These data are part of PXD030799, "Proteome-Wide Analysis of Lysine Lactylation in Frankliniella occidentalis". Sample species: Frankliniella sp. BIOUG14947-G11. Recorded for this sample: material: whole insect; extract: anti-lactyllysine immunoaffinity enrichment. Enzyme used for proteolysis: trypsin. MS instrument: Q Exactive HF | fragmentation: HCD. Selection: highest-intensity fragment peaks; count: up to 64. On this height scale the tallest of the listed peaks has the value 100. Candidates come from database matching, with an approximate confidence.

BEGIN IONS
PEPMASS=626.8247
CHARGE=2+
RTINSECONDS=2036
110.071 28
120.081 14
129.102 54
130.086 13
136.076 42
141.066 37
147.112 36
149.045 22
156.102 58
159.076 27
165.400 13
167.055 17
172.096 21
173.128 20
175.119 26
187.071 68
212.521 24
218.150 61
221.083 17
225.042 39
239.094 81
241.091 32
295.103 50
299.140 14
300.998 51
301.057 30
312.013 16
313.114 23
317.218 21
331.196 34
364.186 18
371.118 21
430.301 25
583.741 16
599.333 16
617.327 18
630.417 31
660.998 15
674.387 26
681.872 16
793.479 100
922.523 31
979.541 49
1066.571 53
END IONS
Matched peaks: 129.102 y1-18, 130.086 y1-17, 136.076 Imm-Y, 147.112 y1, 159.076 a2, 187.071 b2, 218.150 y2, 313.114 b4-18, 317.218 y3, 364.186 int YK[+72.0211], 430.301 y4, 630.417 y5, 793.479 y6, 922.523 y7, 979.541 y8, 1066.571 y9
Assignment: ADSGEYK[+72.0211]LVAK (90%)
PTMs: lactylation on K7
Explained intensity: 46%
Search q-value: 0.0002
Observed mass: 1251.635 Da